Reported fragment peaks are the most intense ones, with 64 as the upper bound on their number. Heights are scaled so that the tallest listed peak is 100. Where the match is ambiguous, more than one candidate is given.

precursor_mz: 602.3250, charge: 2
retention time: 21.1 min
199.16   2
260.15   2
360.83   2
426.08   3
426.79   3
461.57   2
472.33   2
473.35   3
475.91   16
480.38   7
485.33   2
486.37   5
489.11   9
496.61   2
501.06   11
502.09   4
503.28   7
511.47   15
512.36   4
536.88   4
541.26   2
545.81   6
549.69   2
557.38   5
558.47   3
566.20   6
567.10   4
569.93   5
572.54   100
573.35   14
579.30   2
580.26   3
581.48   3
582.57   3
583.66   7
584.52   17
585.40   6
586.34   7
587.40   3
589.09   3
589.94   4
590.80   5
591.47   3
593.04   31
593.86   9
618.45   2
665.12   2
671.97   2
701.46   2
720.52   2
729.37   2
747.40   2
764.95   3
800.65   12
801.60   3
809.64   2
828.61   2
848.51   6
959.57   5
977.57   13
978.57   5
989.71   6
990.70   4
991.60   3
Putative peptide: IIETEDDKKL
Match confidence: very high
Other contenders: none in contention
PTMs: none; Calculated monoisotopic mass: 1202.6394 Da; Precursor error: -3.3 ppm; Share of listed intensity explained: 24%; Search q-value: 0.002; Residues the ladder does not order: D7-K8, K9-L10
Explained peaks:
199.16  a2
260.15  y2
485.33  y4-H2O
486.37  y4-NH3
489.11  y8++
503.28  y4
586.34  b5
587.40  b5 isotope
593.04  precursor-H2O++
618.45  y5
701.46  b6
729.37  y6-H2O
747.40  y6
848.51  y7
959.57  y8-H2O
977.57  y8
978.57  y8 isotope

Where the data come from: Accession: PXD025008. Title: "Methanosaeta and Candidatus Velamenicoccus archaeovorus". The sample: run type: fraction series; organism: Methanosaeta and Candidatus Velamenicoccus archaeovorus (enrichment culture); material: cells; medium: methanogenic medium with limonene as carbon source; extract: 10 000 S pellet (10kS cells); fraction: gel slice 10. Cleavage enzyme: trypsin. Acquisition: CID on LTQ Orbitrap Velos. Expect fragment mass errors of up to 0.5 m/z.